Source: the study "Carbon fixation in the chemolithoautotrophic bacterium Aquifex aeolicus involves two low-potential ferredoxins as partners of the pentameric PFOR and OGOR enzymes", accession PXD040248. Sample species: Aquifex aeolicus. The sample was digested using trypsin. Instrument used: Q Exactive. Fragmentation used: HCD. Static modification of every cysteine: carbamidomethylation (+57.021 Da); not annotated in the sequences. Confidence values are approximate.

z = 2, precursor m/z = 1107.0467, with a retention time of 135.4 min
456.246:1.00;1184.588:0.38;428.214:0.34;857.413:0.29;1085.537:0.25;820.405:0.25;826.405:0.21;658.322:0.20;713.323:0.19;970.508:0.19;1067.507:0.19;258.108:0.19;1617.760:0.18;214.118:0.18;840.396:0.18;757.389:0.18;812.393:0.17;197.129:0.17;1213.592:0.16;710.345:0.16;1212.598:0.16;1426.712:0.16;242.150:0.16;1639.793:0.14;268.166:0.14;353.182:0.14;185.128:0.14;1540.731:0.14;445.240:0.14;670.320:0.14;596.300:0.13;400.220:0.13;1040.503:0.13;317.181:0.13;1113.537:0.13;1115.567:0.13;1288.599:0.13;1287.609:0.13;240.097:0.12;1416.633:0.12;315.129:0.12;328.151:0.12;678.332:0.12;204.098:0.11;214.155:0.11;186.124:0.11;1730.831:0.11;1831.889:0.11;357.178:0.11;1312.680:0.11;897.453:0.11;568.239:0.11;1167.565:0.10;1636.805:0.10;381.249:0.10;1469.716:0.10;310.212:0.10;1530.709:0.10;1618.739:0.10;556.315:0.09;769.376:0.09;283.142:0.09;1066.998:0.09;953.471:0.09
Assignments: 204.098 = y2 +AN, 317.181 = y3 +I, 445.240 = y4 +Q, 1617.760 = y16, 185.128 = b2 +LA, 242.150 = b3 +G, 428.214 = b5 +GE, 596.300 = b7 +PA, 710.345 = b8 +N, 857.413 = b9 +F, 970.508 = b10 +L, 1085.537 = b11 +D, 1184.588 = b12 +V, 1426.712 = b16, 1540.731 = b17 +N, 1639.793 = b18 +V, 769.376 = y7-H2O, 897.453 = y9-H2O, 840.396 = b9-NH3, 953.471 = b10-NH3, 1067.507 = b11-H2O, 1167.565 = b12-NH3, 214.155 = a3, 400.220 = a5, 214.118 = internal VGG, 283.142 = internal PAN, 315.129 = internal AGGE, 357.178 = internal VEQ, 658.322 = internal PANFLD
Interpretation: LAGGEPANFLDVGGGANVEQIAN (0.99)
Modified residues: none | Chemical formula: C95H149N27O34 | Precursor mass error: +1.3 ppm | Backbone bonds with an ion: 15 of 22 | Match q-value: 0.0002 | Peptide ends: one end was not made by the enzyme